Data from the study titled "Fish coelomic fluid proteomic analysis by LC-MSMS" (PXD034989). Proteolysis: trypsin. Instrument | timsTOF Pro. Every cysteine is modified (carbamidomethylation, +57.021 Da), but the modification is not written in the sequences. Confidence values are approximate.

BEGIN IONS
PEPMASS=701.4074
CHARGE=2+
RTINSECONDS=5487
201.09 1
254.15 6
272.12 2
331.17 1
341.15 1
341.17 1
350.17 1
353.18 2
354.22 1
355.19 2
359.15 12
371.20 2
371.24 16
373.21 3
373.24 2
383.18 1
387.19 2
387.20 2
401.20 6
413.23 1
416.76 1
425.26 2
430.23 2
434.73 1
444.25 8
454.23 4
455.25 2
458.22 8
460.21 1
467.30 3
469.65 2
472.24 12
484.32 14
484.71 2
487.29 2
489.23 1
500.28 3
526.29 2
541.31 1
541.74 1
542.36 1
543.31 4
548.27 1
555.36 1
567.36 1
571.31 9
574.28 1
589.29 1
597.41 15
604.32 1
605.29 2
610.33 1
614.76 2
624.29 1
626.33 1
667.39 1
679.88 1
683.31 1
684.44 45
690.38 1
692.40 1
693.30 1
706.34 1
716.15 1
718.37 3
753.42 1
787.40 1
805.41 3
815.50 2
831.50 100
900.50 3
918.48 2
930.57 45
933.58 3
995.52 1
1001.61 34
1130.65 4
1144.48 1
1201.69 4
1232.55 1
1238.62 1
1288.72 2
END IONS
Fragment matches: int. AE at 201.09; b3-H2O+ at 254.15; int. AEA at 272.12; y3+ at 371.24; a4+ at 373.21; b4+ at 401.20; a5+ at 444.25; b5-H2O+ at 454.23; y4-NH3+ at 467.30; b5+ at 472.24; y4+ at 484.32; a6+ at 543.31; b6+ at 571.31; y5+ at 597.41; y6+ at 684.44; a7+ at 690.38; p-H2O++ at 692.40; b7+ at 718.37; b8-H2O+ at 787.40; b8+ at 805.41; y7+ at 831.50; y8+ at 930.57; y9+ at 1001.61; y10+ at 1130.65; y11+ at 1201.69; y12+ at 1288.72
What it could be:
#1 LSAEAVFSLLPVR 99%
Modifications: none; Formula: C65H108N16O18; Precursor error: -1.8 ppm; Intensity explained: 78%; Backbone bonds with an ion: 10 of 12; Precursor neutral mass: 1400.800 Da; Residues the ladder does not order: P11-R13